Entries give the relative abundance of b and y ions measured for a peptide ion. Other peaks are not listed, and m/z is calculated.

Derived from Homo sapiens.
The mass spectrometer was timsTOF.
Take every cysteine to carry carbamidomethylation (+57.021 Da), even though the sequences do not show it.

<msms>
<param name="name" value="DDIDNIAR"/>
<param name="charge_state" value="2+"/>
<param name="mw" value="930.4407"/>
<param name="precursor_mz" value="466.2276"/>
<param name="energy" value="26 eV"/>
<mz>344.145 459.172 473.283 573.215 588.310 686.299 701.394 816.421</mz>
<intensity>18 35 61 30 100 49 37 40</intensity>
<assignment>"b3" "b4" "y4" "b5" "y5" "b6" "y6" "y7"</assignment>
</msms>

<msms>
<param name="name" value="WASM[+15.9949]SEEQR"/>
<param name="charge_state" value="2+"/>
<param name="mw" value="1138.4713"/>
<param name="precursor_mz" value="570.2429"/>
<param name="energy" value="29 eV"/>
<mz>345.156 561.263 648.295 795.330 882.362 953.399</mz>
<intensity>25 58 37 43 100 25</intensity>
<assignment>"b3" "y4" "y5" "y6" "y7" "y8"</assignment>
</msms>

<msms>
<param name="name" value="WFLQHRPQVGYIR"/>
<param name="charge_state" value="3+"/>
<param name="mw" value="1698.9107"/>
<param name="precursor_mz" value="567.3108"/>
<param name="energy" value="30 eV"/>
<mz>494.788 508.288 563.317 625.333 627.347 683.889 706.865 712.357 735.415 757.423 763.407 832.468 868.458</mz>
<intensity>88 52 30 68 67 100 46 59 52 63 26 35 49</intensity>
<assignment>"y8²⁺" "y4" "y9²⁺" "b10²⁺" "y10²⁺" "y11²⁺" "b11²⁺" "b5" "y6" "y12²⁺" "b12²⁺" "y7" "b6"</assignment>
</msms>

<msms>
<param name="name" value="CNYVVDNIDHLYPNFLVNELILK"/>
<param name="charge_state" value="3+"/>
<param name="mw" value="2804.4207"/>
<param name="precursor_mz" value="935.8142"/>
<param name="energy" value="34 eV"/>
<mz>275.081 438.144 486.365 537.213 615.408 636.281 650.387 672.306 729.451 751.308 753.838 828.519 978.435 1028.067 1085.581 1135.115 1184.649 1266.181 1299.767 1506.668</mz>
<intensity>55 32 41 68 33 11 66 63 13 16 100 41 37 37 46 51 25 47 6 16</intensity>
<assignment>"b2" "b3" "y4" "b4" "y5" "b5" "y11²⁺" "b11²⁺" "y6" "b6" "b12²⁺" "y7" "b8" "y17²⁺" "y18²⁺" "y19²⁺" "y20²⁺" "y21²⁺" "y11" "b12"</assignment>
</msms>